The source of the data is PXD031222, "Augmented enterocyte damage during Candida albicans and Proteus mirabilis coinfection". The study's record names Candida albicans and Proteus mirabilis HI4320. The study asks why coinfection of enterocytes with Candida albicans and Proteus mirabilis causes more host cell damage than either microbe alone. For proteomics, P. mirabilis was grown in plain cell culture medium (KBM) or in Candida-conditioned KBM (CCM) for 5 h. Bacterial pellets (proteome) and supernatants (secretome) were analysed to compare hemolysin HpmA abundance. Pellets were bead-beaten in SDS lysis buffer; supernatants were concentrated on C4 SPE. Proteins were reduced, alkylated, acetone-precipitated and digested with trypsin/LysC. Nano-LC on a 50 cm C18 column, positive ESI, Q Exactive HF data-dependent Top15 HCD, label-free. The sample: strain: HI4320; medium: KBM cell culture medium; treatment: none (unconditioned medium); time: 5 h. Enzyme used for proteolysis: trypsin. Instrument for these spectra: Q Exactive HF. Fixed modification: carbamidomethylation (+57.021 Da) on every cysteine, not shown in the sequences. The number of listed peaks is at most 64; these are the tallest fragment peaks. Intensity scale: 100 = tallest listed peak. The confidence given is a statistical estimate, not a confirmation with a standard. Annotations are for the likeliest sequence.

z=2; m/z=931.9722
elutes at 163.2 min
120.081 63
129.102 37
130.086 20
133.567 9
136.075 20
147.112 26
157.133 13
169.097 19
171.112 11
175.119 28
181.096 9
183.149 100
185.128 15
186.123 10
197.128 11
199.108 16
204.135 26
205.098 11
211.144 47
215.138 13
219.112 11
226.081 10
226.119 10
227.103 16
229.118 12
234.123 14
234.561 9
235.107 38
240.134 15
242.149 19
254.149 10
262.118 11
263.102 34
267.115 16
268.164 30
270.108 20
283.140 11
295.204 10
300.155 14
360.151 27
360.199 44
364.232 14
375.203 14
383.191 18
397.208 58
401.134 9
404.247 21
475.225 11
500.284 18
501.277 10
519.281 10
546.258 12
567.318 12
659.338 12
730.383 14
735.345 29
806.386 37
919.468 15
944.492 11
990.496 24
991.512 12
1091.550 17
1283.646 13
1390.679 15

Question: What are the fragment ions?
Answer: 147.112: y(1)+ +K, 204.135: y(2)+ +G, 404.247: y(4)+ +SI, 519.281: y(5)+ +D, 735.345: y(7)+ +SE, 806.386: y(8)+ +A, 919.468: y(9)+ +I, 990.496: y(10)+ +A, 1091.550: y(11)+ +T, 1390.679: y(14)+ +GEL, 263.102: b(2)+ +DF, 360.151: b(3)+ +P, 129.102: y(1)-H2O+, 130.086: y(1)-NH3+, 186.123: y(2)-H2O+, 235.107: a(2)+, 268.164: int(PIG), 300.155: int(IGE), 397.208: int(PIGE), 120.081: imm(F)

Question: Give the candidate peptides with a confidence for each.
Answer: DFPIGELTAIASEDSIGK
Confidence: very high, 99%

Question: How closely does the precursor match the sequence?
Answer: Calc. m/z 931.9727, error -0.6 ppm.

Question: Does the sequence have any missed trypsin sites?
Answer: No.

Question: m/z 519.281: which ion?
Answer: Ion y(5)+ is the peak at m/z 519.281: the last 5 residues (DSIGK), charge 1+.

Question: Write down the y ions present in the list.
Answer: y1, y2, y4, y5, y7, y8, y9, y10, y11 and y14.